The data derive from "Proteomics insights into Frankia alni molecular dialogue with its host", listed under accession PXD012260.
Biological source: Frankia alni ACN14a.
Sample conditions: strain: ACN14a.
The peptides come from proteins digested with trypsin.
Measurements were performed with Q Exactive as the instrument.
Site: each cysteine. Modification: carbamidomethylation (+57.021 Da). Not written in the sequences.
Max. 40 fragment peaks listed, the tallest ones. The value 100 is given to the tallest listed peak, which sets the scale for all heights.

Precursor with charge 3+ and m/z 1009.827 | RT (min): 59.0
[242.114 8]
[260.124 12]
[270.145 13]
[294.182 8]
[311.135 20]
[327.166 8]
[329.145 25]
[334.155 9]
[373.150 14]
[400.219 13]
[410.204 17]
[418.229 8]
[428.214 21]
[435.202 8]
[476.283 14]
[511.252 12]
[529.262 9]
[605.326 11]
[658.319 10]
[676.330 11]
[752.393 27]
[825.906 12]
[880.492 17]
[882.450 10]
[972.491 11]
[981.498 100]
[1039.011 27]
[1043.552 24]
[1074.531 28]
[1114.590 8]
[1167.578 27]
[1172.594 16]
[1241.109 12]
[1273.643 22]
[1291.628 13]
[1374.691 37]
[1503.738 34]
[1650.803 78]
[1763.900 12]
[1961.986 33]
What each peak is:
476.283: y4
605.326: y5
752.393: y6
880.492: y7
1043.552: y8
1172.594: y9
1273.643: y10
1374.691: y11
1503.738: y12
1650.803: y13
825.906: y13 2+
1763.900: y14
882.450: y14 2+
1961.986: y16
981.498: y16 2+
1039.011: y17 2+
1074.531: y18 2+
1167.578: y19 2+
1241.109: y20 2+
1291.628: y21 2+
260.124: b3
972.491: y16-H2O 2+
242.114: b3-H2O
329.145: b4-H2O
428.214: b5-H2O
529.262: b6-H2O
676.330: b7-H2O
334.155: int(FW)
373.150: int(WAD)
435.202: int(TFW)
ID: TGTSVTFWADPTIFETTEYKFETLSR - 0.99
Molecular formula: C139H203N31O45; Calculated mass: 3026.4549 Da; Share of listed intensity explained: 85%; Bond coverage: 18 of 25; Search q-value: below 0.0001; Species: Frankia alni; Measured neutral mass: 3026.459 Da; Stretches of unproven order: T1-T3, S4-V5, P11-T12, T23-R26